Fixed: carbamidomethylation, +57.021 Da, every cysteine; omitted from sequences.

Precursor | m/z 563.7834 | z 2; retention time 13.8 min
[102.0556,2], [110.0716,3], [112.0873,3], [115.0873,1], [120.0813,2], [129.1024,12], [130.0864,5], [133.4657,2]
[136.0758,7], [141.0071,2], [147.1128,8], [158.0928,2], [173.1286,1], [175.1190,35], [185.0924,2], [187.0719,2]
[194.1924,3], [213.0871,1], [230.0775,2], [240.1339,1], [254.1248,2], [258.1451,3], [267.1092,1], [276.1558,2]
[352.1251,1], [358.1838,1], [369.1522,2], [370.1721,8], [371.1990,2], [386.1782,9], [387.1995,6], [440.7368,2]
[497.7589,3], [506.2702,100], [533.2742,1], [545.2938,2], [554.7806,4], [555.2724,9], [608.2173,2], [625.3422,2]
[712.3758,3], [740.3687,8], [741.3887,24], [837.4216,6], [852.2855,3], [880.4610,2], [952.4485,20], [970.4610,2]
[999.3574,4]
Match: (carb)-MDPLHTIEK
Reliability: 60%
Alternatives: another sequence or form, 40%
Measured neutral mass: 1125.552 Da
Ion assignments: {"imm. E": 102.06, "imm. H": 110.07, "y1-18": 129.10, "y1-17": 130.09, "y1": 147.11, "y2-18": 258.15, "y2": 276.16, "precursor-18(2+)": 554.78, "precursor-17(2+)": 555.27}

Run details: The sample comes from Homo sapiens. Recorded for this sample: material: blood plasma; clinical group: obesity; extract: undepleted plasma digest. The protease used was trypsin. Peptides were fragmented with HCD.